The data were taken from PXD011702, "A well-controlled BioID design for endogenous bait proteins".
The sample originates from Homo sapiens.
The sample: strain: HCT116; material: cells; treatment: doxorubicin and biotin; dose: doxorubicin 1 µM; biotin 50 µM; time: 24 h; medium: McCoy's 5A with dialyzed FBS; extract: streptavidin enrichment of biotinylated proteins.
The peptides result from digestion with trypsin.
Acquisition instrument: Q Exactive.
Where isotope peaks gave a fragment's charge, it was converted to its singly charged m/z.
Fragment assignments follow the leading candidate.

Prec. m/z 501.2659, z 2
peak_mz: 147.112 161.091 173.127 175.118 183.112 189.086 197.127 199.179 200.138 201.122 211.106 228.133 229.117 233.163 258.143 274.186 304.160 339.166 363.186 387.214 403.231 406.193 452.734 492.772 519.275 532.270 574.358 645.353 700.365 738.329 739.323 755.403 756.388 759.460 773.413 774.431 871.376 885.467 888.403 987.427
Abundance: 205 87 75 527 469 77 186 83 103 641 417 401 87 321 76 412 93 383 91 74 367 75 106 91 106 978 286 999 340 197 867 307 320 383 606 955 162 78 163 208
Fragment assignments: y1 +R = 175.12 | y2 +V = 274.19 | y3 +E = 403.23 | y4 +E = 532.27 | y5 +I = 645.35 | y6 +Q = 773.41 | y6++ = 387.21 | b2 +EV = 229.12 | y6-H2O = 755.40 | y6-NH3 = 756.39 | b2-H2O = 211.11 | b3-H2O = 339.17 | a2 = 201.12 | internal VQ-CO = 200.14 | internal VQ = 228.13
Best match: EVQIEEVR (99%)
Formula: C42H72N12O16 | Precursor error: -1.7 ppm | Bonds covered: 6 of 7 | From protein: Interleukin enhancer-binding factor 2 (ILF2, Q12905) | Location: 96-103 | Species: Homo sapiens | Specificity: one end was not made by the enzyme